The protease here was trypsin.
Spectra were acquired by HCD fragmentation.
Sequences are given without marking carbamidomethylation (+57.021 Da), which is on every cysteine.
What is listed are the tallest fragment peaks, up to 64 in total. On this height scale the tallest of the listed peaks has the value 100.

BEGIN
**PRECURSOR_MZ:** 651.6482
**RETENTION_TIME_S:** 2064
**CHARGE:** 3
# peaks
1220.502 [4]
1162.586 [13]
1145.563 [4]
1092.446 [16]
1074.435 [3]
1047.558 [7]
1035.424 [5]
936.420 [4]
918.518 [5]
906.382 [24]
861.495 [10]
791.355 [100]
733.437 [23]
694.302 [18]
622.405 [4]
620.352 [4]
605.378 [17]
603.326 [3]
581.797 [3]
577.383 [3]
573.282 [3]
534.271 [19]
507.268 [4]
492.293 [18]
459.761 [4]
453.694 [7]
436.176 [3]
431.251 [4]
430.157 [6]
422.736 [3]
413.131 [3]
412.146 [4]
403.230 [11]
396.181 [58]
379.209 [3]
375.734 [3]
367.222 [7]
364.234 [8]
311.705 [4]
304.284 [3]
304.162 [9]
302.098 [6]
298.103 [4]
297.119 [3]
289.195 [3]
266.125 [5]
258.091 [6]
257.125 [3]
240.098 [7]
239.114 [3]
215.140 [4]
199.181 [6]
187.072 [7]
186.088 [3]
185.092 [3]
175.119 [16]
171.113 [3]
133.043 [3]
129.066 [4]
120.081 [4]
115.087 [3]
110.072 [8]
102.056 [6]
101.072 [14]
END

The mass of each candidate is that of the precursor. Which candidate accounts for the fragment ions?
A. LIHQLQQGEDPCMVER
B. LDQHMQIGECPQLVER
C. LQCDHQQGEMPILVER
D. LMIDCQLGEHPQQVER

A
The b and y ions that match come to 24 for A, 3 for B, 3 for C and 3 for D.

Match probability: 0.99
Peak identities: 101.072: immonium Q | 102.056: immonium E | 110.072: immonium H | 133.043: immonium C(cam) | 175.119: y(1) | 186.088: int(QG) | 187.072: int(GE) | 199.181: a(2) | 257.125: int(QQ) | 258.091: int(PC) | 266.125: int(HQ) | 302.098: int(GED) | 304.162: y(2) | 364.234: b(3) | 367.222: b(6)^2+ | 379.209: int(IHQ) | 396.181: y(6)^2+ | 403.230: y(3) | 422.736: b(7)-NH3^2+ | 430.157: int(QGED) | 431.251: b(7)^2+ | 453.694: y(7)^2+ | 459.761: b(8)^2+ | 492.293: b(4) | 507.268: int(HQLQ) | 534.271: y(4) | 573.282: b(10)-NH3^2+ | 577.383: a(5) | 581.797: b(10)^2+ | 605.378: b(5) | 694.302: y(5) | 733.437: b(6) | 791.355: y(6) | 861.495: b(7) | 906.382: y(7) | 918.518: b(8) | 1035.424: y(8) | 1047.558: b(9) | 1074.435: y(9)-H2O | 1092.446: y(9) | 1145.563: b(10)-NH3 | 1162.586: b(10) | 1220.502: y(10)